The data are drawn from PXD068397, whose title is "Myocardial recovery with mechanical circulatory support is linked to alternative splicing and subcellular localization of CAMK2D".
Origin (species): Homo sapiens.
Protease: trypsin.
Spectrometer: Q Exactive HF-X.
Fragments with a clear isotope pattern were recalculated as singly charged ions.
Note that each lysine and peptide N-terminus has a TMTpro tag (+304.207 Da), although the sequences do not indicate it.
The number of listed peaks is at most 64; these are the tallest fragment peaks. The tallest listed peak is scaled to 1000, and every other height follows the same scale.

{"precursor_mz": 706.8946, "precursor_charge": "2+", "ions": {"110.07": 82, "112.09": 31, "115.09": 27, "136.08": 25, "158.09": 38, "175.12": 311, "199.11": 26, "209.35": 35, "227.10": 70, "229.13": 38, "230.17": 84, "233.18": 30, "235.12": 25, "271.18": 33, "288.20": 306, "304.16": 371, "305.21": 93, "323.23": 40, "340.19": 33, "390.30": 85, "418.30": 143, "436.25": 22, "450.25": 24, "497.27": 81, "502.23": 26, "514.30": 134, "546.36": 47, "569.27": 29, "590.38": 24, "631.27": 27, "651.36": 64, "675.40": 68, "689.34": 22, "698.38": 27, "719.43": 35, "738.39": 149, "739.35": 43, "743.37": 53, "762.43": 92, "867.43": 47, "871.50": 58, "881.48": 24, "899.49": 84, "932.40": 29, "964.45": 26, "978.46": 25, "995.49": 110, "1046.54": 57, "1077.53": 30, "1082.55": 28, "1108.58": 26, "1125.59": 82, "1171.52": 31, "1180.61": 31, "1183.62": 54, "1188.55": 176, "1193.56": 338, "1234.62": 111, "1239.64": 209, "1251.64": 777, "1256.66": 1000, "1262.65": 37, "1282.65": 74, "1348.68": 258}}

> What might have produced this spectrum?
IQESHPELR
Confidence: 99%

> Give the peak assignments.
- y1, 175.12
- y2, 288.20
- y4, 514.30
- y5, 651.36
- y6, 738.39
- y7, 867.43
- y8, 995.49
- b1, 418.30
- b2, 546.36
- b3, 675.40
- b4, 762.43
- b5, 899.49
- b5²⁺, 450.25
- b7, 1125.59
- y1-NH3, 158.09
- y2-NH3, 271.18
- y4-NH3, 497.27
- y8-NH3, 978.46
- b5-H2O, 881.48
- a1, 390.30
- a5, 871.50
- parent-NH3²⁺, 698.38
- internal PEL, 340.19
- imm(H), 110.07
- imm(R-NH3), 112.09
- cleaved tag, 305.21

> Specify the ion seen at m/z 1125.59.
The ion b7 gives the peak at m/z 1125.59; it corresponds to the first 7 residues (IQESHPE), charge 1+.

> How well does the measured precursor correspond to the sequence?
By calculation the m/z is 706.8945, which means an error of +0.2 ppm.